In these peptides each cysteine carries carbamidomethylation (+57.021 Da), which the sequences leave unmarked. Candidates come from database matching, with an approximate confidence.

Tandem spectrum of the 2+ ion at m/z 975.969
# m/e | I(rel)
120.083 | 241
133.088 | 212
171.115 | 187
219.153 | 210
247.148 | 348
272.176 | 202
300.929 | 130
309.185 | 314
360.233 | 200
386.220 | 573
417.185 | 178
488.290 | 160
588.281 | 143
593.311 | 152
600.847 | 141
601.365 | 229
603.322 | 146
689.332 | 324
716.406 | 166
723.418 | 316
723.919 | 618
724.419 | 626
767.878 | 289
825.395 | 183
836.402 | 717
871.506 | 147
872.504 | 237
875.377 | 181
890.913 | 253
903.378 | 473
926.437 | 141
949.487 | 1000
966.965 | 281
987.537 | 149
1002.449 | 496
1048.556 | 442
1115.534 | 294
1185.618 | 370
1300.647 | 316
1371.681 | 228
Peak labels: 272.18 = y_2+ +PR, 386.22 = y_3+ +N, 588.28 = y_5+ +SD, 689.33 = y_6+ +T, 836.40 = y_7+ +F, 949.49 = y_8+ +I, 1048.56 = y_9+ +V, 1185.62 = y_10+ +H, 593.31 = y_10++, 1300.65 = y_11+ +D, 1371.68 = y_12+ +A, 767.88 = y_13++ +Y, 825.40 = y_14++ +D, 890.91 = y_15++ +M, 926.44 = y_16++ +A, 171.12 = b_2+ +VA, 417.19 = b_4+ +MD, 903.38 = b_8+, 1002.45 = b_9+ +V, 1115.53 = b_10+ +I, 966.97 = prec-H2O++, 360.23 = internal VIF, 120.08 = imm(F)
Candidate peptides: {"VAMDYADHVIFTSDNPR": "99%"}
Modified residues: none; Formula: C85H127N23O28S; Theoretical neutral mass: 1949.8942 Da; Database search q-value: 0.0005; Source protein: UDP-N-acetylmuramoyl-L-alanyl-D-glutamate--2,6-diaminopimelate ligase (murE, A0A7Z8CWH6); Neutral mass: 1949.923 Da

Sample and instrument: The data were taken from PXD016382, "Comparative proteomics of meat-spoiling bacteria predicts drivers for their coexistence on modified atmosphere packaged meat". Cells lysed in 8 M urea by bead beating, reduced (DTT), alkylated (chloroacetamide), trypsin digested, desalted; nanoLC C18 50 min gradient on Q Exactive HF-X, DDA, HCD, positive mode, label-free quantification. Recorded for this sample: material: bacterial cells; medium: meat simulation medium; time: exponential growth phase. Enzyme: trypsin. The instrument was Q Exactive HF-X, and the fragmentation method was HCD.